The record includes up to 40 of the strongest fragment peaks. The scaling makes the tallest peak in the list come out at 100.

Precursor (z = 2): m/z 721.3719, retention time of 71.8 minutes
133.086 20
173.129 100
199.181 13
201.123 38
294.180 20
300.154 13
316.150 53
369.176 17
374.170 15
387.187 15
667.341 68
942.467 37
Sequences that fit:
1. SLDALFQPFEFK | 99%
Cleavages seen: 6 of 11 | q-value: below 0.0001 | Source protein: Old yellow enzyme (OYE)-family NADH:flavin oxidoreductase (CCNA_02213, A0A0H3C8H7) | Measured neutral mass: 1440.729 Da
Peak assignments:
m/z 173.129: a2
m/z 201.123: b2
m/z 294.180: y2
m/z 300.154: internal LDA
m/z 316.150: b3
m/z 369.176: b4-H2O
m/z 374.170: internal PFE
m/z 387.187: b4
m/z 667.341: y5
m/z 942.467: y7

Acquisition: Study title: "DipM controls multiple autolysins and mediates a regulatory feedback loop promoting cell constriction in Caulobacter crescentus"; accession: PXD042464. The biological material was derived from Caulobacter vibrioides. Sample details: strain: NA1000 derivative; material: cells; extract: anti-FLAG co-immunoprecipitation after formaldehyde crosslinking. The protein sample was treated with trypsin for digestion. Acquisition: HCD on Q Exactive Plus.